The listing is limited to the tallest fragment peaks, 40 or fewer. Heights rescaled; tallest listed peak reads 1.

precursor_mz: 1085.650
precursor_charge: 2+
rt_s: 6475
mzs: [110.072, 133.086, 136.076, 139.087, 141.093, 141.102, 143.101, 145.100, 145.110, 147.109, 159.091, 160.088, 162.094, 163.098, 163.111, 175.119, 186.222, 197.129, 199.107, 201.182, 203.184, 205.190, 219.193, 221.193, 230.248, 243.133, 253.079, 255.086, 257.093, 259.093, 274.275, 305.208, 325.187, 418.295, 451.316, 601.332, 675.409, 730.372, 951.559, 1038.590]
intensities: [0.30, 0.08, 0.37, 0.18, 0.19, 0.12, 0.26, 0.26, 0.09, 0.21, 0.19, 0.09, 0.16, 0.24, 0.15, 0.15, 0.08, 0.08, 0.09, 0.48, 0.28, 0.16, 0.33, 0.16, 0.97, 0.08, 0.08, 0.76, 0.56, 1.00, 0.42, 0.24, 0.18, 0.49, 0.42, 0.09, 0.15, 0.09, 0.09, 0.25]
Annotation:
451.316 → y1 +K[iTRAQ8plex]
418.295 → b1 +[iTRAQ8plex]-L
675.409 → b3 +WA
951.559 → b5 +YL
136.076 → imm(Y)
159.091 → imm(W)
Top hit: [iTRAQ8plex]-LWAYLTIQELLAK[iTRAQ8plex] (probable)
PTMs: an iTRAQ 8-plex tag on the N-terminus and an iTRAQ 8-plex tag on K13 | Elemental formula: C90[13C]14H168N22[15N]2O25 | Source protein: Inter-alpha-trypsin inhibitor heavy chain H1 (ITIH1, P19827) | Location: 565-577 | Observed mass: 2169.285 Da | Stretches of unproven order: W2-A3, Y4-L5, T6-A12

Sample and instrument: organism=Homo sapiens. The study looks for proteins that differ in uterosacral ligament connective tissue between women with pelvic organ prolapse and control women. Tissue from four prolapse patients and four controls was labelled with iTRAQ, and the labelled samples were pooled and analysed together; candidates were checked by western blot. Sample conditions: material: uterosacral ligament connective tissue. Proteolysis was carried out with trypsin. The mass spectrometer used for acquisition was Q Exactive.